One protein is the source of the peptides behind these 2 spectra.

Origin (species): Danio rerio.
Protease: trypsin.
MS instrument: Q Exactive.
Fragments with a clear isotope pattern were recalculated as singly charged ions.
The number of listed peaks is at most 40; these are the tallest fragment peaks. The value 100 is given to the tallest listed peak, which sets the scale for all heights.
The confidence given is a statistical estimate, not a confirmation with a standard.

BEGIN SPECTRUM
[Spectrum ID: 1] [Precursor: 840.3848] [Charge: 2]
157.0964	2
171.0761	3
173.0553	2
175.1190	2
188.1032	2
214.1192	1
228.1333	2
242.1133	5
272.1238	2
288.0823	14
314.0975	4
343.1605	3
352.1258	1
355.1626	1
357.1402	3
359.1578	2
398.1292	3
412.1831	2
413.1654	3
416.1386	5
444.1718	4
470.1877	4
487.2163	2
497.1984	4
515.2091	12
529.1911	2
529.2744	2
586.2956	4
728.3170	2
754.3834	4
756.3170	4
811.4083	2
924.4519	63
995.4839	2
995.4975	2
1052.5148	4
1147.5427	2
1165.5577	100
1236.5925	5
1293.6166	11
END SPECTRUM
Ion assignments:
y1: 175.12
y5: 529.27
y6: 586.30
y8: 754.38
y9: 811.41
y10: 924.45
y11: 995.48
y12: 1052.51
y13: 1165.56
y14: 1236.59
y15: 1293.62
b2: 173.06
b3: 288.08
b5: 444.17
b6: 515.21
b9: 756.32
y13-18: 1147.54
b6-18: 497.20
a6: 487.22
a9: 728.32
int. VG: 157.10
int. P(ox)G: 171.08
int. VGA: 228.13
int. GAP(ox): 242.11
int. GDV: 272.12
int. DVGA: 343.16
int. P(ox)GAP(ox): 355.16
int. P(ox)GAP(ox)G: 412.18
Likeliest peptide: DGDVGAP(ox)GAP(ox)GPAGPAGER
Certainty: highly likely

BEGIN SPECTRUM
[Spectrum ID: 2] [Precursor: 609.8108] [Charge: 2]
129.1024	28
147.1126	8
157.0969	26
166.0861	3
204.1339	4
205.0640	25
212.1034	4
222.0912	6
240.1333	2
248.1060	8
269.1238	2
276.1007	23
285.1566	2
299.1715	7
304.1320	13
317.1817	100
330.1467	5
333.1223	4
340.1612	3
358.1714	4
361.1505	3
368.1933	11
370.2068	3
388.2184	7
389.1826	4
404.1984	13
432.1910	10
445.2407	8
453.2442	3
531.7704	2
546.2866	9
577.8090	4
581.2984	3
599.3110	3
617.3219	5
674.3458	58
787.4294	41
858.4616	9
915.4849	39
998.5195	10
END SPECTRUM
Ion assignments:
y1: 147.11
y2: 204.13
y3: 317.18
y4: 388.22
y5: 445.24
y6: 546.29
y7: 617.32
y8: 674.35
y9: 787.43
y10: 858.46
y11: 915.48
y12(2+): 531.77
y13(2+): 581.30
b2: 157.10
b3: 304.13
b4: 361.15
b5: 432.19
y3-18: 299.17
y4-18: 370.21
y7-18: 599.31
y12-64: 998.52
b3-64: 240.13
b5-64: 368.19
a2: 129.10
a5: 404.20
parent-64(2+): 577.81
int. M(ox)G: 205.06
int. M(ox)GA: 276.10
int. M(ox)GAI: 389.18
Likeliest peptide: GVM(ox)GAIGATGAP(ox)GK
Certainty: highly likely

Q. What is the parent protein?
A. Chihuahua (col1a1a, Q6U1J5).

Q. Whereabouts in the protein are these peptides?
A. GVMGAIGATGAPGK (583-596), DGDVGAPGAPGPAGPAGER (597-615).

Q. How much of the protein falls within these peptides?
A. Of the 1447 residues in the protein, the peptides cover 33, or 2%.